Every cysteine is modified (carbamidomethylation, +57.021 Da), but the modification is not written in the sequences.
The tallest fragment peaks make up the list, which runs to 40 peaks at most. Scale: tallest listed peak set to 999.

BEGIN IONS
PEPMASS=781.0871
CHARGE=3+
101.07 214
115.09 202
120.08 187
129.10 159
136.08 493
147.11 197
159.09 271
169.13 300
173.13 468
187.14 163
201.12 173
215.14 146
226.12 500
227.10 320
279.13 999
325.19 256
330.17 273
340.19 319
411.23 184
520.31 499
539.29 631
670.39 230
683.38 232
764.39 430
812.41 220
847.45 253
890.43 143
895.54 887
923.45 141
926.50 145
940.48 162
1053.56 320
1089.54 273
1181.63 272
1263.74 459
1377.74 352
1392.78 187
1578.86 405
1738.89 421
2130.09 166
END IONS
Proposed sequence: SLPELAQPQPVQLQEYPYLK, 0.90
Calculated monoisotopic mass: 2340.2365 Da
Mass error: +1.2 ppm
Cleavages seen: 9 of 19
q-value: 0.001
From protein: ATP-dependent DEAD/H RNA helicase, putative (Tb03.48O8.220, Q582X2)
Protein positions: 540-559
Taxon: Trypanosoma brucei
Fragment matches:
| m/z | ion |
|---|---|
| 101.07 | imm Q |
| 129.10 | y1-H2O |
| 136.08 | imm Y |
| 147.11 | y1 |
| 173.13 | a2 |
| 201.12 | b2 |
| 325.19 | internal-QPV |
| 340.19 | internal-LPE |
| 411.23 | internal-PELA |
| 520.31 | y4 |
| 539.29 | internal-PELAQ |
| 683.38 | y5 |
| 812.41 | y6 |
| 923.45 | y7-NH3 |
| 940.48 | y7 |
| 1053.56 | y8 |
| 1181.63 | y9 |
| 1377.74 | y11 |

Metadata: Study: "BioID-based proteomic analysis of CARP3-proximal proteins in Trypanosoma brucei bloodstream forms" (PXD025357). Sample: Trypanosoma brucei. The study asks which proteins lie close to the flagellar tip protein CARP3, which is needed for social motility and tsetse fly salivary gland colonization in Trypanosoma brucei. Sample details: material: cells; time: bloodstream form. Proteins were subjected to digestion with trypsin. The instrument was Q Exactive. Charge deconvolution was applied to those fragments whose charge was readable.